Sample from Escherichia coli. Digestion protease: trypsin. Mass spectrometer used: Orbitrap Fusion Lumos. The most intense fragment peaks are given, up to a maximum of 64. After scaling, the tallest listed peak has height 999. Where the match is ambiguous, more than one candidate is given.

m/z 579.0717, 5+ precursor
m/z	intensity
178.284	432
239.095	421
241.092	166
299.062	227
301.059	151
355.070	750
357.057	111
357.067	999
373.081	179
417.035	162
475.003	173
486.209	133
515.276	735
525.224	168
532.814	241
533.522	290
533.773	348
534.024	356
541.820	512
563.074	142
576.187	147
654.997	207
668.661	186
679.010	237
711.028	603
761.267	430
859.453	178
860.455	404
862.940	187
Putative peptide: ANHYC[Carbamidomethyl]DPATHHFNEDIRDITLSHK 60%; else none of these 40%
Fragment ions:
178.284	432	?
239.095	421	?
241.092	166	?
299.062	227	?
301.059	151	?
355.070	750	?
357.057	111	?
357.067	999	?
373.081	179	?
417.035	162	?
475.003	173	?
486.209	133	b4
515.276	735	?
525.224	168	?
532.814	241	y9-H2O++
533.522	290	?
533.773	348	?
534.024	356	?
541.820	512	y9++
563.074	142	?
576.187	147	internal-HYC[Carbamidomethyl]D
654.997	207	y16+++
668.661	186	?
679.010	237	?
711.028	603	y18+++
761.267	430	b6
859.453	178	?
860.455	404	?
862.940	187	y14++